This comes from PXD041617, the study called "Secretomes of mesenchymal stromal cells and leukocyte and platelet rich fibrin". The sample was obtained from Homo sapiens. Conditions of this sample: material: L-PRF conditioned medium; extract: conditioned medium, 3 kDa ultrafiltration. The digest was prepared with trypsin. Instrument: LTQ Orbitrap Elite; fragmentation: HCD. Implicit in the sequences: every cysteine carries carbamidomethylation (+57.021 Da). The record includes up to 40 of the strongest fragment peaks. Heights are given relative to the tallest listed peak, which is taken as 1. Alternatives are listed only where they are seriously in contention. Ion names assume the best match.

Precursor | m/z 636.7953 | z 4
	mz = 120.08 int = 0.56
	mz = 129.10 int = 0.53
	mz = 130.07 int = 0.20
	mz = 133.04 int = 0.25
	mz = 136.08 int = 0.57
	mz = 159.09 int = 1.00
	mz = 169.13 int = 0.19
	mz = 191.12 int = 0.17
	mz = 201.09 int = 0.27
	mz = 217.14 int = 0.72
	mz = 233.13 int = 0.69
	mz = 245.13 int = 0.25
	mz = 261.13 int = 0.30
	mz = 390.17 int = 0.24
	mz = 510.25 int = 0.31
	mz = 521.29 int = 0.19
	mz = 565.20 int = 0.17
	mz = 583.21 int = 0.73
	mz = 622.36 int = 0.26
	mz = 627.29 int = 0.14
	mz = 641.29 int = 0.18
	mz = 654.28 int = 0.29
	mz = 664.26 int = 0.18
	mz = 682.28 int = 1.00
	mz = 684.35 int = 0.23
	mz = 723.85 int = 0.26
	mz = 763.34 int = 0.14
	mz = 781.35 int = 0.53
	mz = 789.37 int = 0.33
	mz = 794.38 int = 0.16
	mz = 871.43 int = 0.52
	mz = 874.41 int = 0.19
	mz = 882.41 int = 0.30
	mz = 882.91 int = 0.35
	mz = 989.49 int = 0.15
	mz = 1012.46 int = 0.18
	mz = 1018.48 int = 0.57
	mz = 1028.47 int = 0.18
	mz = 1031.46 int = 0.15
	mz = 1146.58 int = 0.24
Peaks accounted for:
y4	521.29
y5 +Y	684.35
y6 +W[Trp->Kynurenin]	874.41
y8 +GS	1018.48
y9 +K	1146.58
y11²⁺ +NW	723.85
y12²⁺ +M	789.37
y13²⁺ +W	882.41
b6	583.21
b7 +V	682.28
b8 +V	781.35
y1-H2O	129.10
b6-H2O	565.20
b7-H2O	664.26
b8-H2O	763.34
a7	654.28
Imm-Y	136.08
Imm-W	159.09
y13²⁺ 13C	882.91
Candidates:
* HGTDDGVVWMNWKGSW[Trp->Kynurenin]YSMRK - 0.90
Chemical formula: C113H162N32O32S2
Monoisotopic mass: 2543.1474 Da
Share of listed intensity explained: 56%
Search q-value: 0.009
From protein: Fibrinogen beta chain (FGB, P02675)
Residues: 459-479
Taxon: Homo sapiens
Order taken from the database: H1-G6, N11-W12, G14-S15, S18-K21